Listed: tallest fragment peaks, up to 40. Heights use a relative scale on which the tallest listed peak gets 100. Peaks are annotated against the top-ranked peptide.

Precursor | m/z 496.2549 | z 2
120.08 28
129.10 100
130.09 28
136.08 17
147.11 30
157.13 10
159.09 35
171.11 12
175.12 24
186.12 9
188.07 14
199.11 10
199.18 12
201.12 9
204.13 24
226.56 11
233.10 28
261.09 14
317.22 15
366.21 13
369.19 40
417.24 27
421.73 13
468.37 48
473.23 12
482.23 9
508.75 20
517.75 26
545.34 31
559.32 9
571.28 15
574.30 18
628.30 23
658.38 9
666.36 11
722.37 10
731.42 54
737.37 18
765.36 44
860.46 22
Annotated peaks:
y5+: 731.42
W immonium: 159.09
y4+: 545.34
a2+: 233.10
y3+: 417.24
y1+: 175.12
y6+: 860.46
b2+: 261.09
y6-H2O++: 421.73
y5++: 366.21
Peptide: MEWKLER, secure, 99%
Mass error: -0.4 ppm | Matched intensity: 29% | Bonds covered: 5 of 6 | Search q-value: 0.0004 | Protein match: Oligoendopeptidase F (Ferpe_1520, H9UDJ5) | Position in protein: 1-7 | Residues whose order the peaks leave open: L5-E6

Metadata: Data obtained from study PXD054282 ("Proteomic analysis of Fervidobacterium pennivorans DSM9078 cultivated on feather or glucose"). Origin (species): Fervidobacterium pennivorans DSM 9078. The sample: strain: DSM 9078; genome: CP003260. The proteins were cleaved with trypsin. Source instrument: Orbitrap Exploris 480.